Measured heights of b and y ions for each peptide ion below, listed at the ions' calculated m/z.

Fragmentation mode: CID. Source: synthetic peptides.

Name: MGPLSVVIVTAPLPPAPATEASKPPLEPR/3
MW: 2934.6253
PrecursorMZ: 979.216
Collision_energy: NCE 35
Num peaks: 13
708.404 2 y6
797.459 2 b8
829.449 11 y16++
896.527 5 b9
934.517 100 y18++
970.036 13 y19++
997.575 2 b10
1020.560 19 y20++
1068.612 9 b11
1070.094 9 y21++
1126.636 6 y22++
1176.170 5 y23++
1332.738 1 b27++

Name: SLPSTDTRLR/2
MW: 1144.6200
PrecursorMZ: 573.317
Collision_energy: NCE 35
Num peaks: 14
175.119 2 y1
288.203 2 y2
381.217 1 y6++
444.304 2 y3
473.259 100 y8++
529.801 3 y9++
545.352 26 y4
601.283 1 b6
660.379 2 y5
761.426 1 y6
848.458 2 y7
858.432 2 b8
945.511 7 y8
971.516 4 b9

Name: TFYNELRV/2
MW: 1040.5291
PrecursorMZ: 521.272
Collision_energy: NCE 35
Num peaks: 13
249.123 36 b2
274.187 9 y2
387.271 14 y3
397.214 8 y6++
412.187 9 b3
462.732 55 b7++
470.748 6 y7++
516.314 3 y4
630.357 25 y5
655.272 5 b5
768.356 3 b6
793.420 100 y6
924.457 3 b7

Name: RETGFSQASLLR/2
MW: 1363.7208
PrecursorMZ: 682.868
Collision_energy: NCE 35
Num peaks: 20
286.151 12 b2
339.664 6 b6++
401.287 12 y3
403.693 6 b7++
439.212 18 b8++
444.220 6 b4
482.728 6 b9++
488.319 18 y4
559.356 24 y5
591.289 29 b5
774.447 24 y7
806.379 29 b7
877.416 29 b8
921.515 12 y8
964.448 29 b9
978.537 24 y9
1077.532 59 b10
1079.584 53 y10
1190.616 100 b11
1208.627 41 y11

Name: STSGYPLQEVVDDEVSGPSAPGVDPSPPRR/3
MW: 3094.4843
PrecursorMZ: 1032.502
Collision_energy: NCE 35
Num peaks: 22
355.209 4 y6++
412.722 1 y7++
496.204 2 b5
539.294 6 y10++
666.855 1 y13++
695.365 2 y14++
709.410 5 y6
738.881 3 y15++
788.416 1 y16++
852.937 1 y17++
910.450 3 y18++
963.442 5 b9
967.964 3 y19++
1017.498 3 y20++
1067.032 2 y21++
1131.553 5 y22++
1195.583 4 y23++
1252.125 3 y24++
1300.651 100 y25++
1382.183 3 y26++
1410.694 6 y27++
1454.210 5 y28++

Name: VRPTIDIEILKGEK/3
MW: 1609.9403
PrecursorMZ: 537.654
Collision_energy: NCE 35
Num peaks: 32
227.642 2 b4++
256.177 7 b2
276.155 1 y2
287.682 1 y5++
333.177 18 y3
341.698 7 b6++
344.224 10 y6++
398.240 8 b7++
408.745 7 y7++
454.277 6 b4
461.272 17 y4
462.761 21 b8++
465.287 41 y8++
519.303 32 b9++
522.800 10 y9++
567.361 10 b5
574.356 38 y5
575.845 11 b10++
639.893 2 b11++
668.403 4 b12++
678.393 9 y12++
682.388 100 b6
687.440 46 y6
732.925 28 b13++
756.443 2 y13++
795.472 21 b7
816.483 28 y7
924.515 29 b8
929.567 4 y8
1037.599 9 b9
1044.594 2 y9
1150.683 7 b10

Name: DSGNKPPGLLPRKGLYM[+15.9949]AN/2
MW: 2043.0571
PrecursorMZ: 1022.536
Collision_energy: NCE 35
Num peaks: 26
374.131 6 b4
502.226 6 b5
599.278 4 b6
684.302 2 y6
696.331 2 b7
753.353 4 b8
765.941 4 b15++
771.927 27 y14++
835.974 10 y15++
847.473 8 b16++
866.437 8 b9
892.996 6 y16++
921.506 13 y17++
956.509 100 b18++
965.022 90 y18++
968.498 44 y8
979.521 17 b10
1065.551 17 y9
1178.635 13 y10
1232.675 4 b12
1348.741 4 y12
1360.770 8 b13
1417.791 2 b14
1445.793 10 y13
1530.875 2 b15
1542.846 60 y14

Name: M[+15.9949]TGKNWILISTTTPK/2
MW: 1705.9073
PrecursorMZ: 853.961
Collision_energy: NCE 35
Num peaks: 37
244.166 4 y2
249.090 6 b2
306.112 2 b3
345.213 9 y3
374.216 2 y7++
424.210 4 b7++
434.207 9 b4
446.261 4 y4
480.752 6 b8++
537.294 7 b9++
547.309 11 y5
548.250 13 b5
580.340 6 y10++
631.334 2 b11++
634.341 94 y6
637.361 6 y11++
681.858 4 b12++
701.409 9 y12++
729.919 30 y13++
732.382 7 b13++
734.329 19 b6
747.425 50 y7
780.443 15 y14++
847.413 4 b7
860.509 52 y8
960.497 24 b8
973.593 57 y9
1073.581 39 b9
1159.672 56 y10
1160.613 22 b10
1261.661 7 b11
1273.715 100 y11
1362.709 9 b12
1401.810 9 y12
1458.832 7 y13
1463.756 30 b13
1559.879 4 y14

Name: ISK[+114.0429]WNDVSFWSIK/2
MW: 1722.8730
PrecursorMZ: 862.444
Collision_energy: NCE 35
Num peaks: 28
260.197 2 y2
347.229 21 y3
384.208 2 y6++
429.709 8 b6++
443.261 15 b3
533.308 25 y4
596.293 1 b9++
629.341 16 b4
641.317 1 y10++
680.377 21 y5
689.333 1 b10++
732.849 3 b11++
743.383 8 b5
762.386 100 y11++
767.409 75 y6
789.391 2 b12++
805.902 75 y12++
866.477 8 y7
957.479 26 b7
981.504 29 y8
1044.511 8 b8
1095.547 68 y9
1191.579 12 b9
1281.626 90 y10
1377.659 17 b10
1464.691 5 b11
1523.764 2 y11
1577.775 7 b12